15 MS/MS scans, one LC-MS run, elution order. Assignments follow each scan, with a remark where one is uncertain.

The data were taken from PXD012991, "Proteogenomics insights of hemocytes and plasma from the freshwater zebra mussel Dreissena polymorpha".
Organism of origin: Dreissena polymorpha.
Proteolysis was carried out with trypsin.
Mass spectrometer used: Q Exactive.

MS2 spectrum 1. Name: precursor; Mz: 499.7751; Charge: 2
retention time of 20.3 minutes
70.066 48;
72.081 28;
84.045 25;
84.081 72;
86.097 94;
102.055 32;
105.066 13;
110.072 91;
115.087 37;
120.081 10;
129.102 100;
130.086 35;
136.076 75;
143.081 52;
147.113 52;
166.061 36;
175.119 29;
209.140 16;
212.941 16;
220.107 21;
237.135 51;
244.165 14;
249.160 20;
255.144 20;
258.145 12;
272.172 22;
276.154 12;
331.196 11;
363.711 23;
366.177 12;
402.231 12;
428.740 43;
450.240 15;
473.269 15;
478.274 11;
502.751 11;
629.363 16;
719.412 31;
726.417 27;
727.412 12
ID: not identified

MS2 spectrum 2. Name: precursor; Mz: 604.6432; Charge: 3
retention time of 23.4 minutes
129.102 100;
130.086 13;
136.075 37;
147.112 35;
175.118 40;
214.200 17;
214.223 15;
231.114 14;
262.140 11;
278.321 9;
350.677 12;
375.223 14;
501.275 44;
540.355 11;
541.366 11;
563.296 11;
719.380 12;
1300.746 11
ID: no reliable match

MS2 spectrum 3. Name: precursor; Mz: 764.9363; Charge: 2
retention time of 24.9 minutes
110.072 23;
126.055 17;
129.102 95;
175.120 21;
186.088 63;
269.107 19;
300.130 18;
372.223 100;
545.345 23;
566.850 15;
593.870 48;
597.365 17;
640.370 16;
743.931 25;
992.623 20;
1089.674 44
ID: not identified

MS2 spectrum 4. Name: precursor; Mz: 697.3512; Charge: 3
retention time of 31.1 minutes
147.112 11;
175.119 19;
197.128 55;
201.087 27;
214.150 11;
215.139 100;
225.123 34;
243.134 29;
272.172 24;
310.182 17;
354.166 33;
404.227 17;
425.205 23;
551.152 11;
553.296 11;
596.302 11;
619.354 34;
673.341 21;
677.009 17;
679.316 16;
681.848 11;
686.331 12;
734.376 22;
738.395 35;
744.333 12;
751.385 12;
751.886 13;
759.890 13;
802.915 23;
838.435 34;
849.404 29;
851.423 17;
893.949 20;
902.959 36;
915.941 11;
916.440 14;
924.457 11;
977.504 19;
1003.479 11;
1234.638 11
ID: none found

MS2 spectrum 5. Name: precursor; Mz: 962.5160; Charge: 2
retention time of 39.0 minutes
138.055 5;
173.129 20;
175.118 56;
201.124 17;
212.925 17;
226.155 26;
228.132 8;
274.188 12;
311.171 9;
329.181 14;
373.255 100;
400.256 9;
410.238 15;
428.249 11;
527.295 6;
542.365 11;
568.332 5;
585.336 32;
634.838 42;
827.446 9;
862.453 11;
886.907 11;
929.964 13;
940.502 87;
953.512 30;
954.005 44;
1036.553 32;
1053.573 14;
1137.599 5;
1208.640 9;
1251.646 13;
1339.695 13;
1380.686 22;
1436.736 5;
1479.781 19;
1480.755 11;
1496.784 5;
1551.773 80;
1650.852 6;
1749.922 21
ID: no confident match

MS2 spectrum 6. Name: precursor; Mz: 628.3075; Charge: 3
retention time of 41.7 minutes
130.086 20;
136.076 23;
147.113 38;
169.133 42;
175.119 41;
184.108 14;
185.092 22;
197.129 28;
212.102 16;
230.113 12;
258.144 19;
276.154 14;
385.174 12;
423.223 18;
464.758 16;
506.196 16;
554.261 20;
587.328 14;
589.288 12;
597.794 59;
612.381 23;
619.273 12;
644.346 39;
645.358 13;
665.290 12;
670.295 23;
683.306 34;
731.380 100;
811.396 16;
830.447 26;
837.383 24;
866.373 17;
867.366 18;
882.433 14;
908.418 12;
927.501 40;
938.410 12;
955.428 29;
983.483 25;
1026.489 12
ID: no reliable match

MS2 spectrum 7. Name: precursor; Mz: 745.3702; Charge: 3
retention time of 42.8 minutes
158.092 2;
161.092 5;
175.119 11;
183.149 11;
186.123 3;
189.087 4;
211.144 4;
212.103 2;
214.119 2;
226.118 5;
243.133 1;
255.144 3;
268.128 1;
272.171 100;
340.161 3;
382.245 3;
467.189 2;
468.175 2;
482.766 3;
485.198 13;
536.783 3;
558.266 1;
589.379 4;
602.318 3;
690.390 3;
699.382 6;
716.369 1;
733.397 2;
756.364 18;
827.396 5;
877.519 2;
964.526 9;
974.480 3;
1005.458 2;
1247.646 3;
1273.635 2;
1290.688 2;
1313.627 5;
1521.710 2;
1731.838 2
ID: no peptide assigned

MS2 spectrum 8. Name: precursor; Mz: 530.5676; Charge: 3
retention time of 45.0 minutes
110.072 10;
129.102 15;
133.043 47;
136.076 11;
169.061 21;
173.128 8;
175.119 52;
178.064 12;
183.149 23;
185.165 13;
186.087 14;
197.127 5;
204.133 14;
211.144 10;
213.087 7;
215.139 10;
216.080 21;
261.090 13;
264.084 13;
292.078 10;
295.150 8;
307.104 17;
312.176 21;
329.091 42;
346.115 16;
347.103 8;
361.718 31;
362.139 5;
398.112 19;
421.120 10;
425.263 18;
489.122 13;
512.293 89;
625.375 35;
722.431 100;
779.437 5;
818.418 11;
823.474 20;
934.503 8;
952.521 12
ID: unknown

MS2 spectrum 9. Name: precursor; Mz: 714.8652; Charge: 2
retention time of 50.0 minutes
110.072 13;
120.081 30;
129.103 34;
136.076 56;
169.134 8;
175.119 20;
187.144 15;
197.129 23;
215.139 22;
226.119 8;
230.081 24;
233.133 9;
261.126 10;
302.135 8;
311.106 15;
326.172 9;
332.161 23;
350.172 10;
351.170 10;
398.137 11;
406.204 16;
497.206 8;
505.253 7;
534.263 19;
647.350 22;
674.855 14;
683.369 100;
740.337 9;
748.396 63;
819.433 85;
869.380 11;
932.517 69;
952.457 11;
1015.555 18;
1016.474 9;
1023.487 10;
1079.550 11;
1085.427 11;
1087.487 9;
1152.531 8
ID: unidentified

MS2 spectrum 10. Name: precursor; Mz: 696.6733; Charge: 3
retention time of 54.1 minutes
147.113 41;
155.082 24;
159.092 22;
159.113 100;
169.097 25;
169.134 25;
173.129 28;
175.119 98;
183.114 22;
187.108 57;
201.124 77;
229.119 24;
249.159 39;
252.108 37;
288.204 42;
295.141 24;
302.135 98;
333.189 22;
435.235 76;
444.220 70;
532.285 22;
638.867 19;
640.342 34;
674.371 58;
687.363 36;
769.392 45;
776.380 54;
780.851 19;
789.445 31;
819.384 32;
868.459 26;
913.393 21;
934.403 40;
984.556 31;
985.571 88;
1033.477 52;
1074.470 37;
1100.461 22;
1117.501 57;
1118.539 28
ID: unknown

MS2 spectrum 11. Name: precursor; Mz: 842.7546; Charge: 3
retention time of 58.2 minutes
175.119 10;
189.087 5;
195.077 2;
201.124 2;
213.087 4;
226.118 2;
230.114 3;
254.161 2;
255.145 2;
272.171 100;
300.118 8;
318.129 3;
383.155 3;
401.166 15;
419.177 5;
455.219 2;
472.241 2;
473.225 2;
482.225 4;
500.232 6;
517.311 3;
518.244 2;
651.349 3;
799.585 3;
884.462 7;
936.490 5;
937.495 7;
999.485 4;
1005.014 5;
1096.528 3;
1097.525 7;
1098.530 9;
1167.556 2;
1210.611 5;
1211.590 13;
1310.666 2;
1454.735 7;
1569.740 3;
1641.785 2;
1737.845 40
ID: TSETVPAGSTLPDDALYARPPDPR (prob. 90%)
Modified residues: none; Calculated monoisotopic mass: 2525.2398 Da; Bonds covered: 6 of 23; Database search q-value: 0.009
Peak assignments:
175.119 10 y1;
189.087 5 b2;
195.077 2 none;
201.124 2 TV internal;
213.087 4 PD internal;
226.118 2 PAG internal;
230.114 3 none;
254.161 2 y2-H2O;
255.145 2 y2-NH3;
272.171 100 y2;
300.118 8 b3-H2O;
318.129 3 b3;
383.155 3 none;
401.166 15 b4-H2O;
419.177 5 b4;
455.219 2 none;
472.241 2 none;
473.225 2 none;
482.225 4 none;
500.232 6 b5-H2O;
517.311 3 none;
518.244 2 b5;
651.349 3 none;
799.585 3 none;
884.462 7 none;
936.490 5 none;
937.495 7 none;
999.485 4 none;
1005.014 5 y19++;
1096.528 3 none;
1097.525 7 none;
1098.530 9 none;
1167.556 2 b23-H2O++;
1210.611 5 none;
1211.590 13 none;
1310.666 2 none;
1454.735 7 none;
1569.740 3 none;
1641.785 2 none;
1737.845 40 none

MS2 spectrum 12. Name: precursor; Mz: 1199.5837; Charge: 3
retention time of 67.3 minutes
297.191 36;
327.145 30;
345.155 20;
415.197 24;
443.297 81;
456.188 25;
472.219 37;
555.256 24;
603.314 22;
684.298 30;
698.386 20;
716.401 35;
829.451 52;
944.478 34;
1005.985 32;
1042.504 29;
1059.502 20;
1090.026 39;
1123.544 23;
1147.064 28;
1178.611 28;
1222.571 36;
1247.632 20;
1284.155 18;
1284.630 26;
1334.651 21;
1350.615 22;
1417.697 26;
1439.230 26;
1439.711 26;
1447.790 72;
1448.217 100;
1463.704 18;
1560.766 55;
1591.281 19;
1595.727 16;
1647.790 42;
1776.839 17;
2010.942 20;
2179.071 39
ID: unassigned

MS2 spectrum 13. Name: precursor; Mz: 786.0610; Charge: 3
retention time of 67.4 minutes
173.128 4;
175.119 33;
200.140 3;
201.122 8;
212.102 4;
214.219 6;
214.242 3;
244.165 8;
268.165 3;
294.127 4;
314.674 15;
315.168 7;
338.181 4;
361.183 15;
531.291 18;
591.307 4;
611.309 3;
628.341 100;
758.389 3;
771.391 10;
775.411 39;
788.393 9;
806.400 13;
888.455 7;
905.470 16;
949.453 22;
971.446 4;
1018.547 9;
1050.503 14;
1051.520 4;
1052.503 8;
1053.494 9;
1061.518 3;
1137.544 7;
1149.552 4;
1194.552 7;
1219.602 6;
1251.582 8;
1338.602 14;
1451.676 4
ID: no reliable match

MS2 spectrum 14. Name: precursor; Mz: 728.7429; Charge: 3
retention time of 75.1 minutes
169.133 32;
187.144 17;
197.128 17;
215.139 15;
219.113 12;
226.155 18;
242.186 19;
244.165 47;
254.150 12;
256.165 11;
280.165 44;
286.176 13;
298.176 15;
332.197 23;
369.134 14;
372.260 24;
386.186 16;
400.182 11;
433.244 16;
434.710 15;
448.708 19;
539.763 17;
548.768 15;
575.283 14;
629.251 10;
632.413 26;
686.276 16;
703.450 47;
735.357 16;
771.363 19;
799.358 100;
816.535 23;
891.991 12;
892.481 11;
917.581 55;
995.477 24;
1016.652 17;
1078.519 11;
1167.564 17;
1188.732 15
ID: no peptide assigned
Seems to contain ions of: AC[+57.0215]HLM[+15.9949]GLPVTAVTLAFLKPK (3+, m/z 728.41): 244.165 is y2, 369.134 is b3, 372.260 is y3, 629.251 is b5, 632.413 is y5, 686.276 is b6, 703.450 is y6, 799.358 is b7, 816.535 is y7, 917.581 is y8, 995.477 is b9, 1016.652 is y9, 1167.564 is b11, 1188.732 is y11

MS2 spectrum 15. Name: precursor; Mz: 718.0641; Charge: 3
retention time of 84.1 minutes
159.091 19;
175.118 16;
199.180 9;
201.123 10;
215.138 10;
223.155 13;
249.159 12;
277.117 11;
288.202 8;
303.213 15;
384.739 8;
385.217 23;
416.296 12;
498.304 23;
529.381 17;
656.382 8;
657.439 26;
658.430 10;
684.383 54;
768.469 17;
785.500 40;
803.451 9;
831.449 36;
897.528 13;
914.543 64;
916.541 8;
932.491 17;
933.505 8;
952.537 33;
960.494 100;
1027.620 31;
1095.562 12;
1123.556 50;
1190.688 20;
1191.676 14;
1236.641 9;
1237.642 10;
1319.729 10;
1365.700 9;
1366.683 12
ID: not identified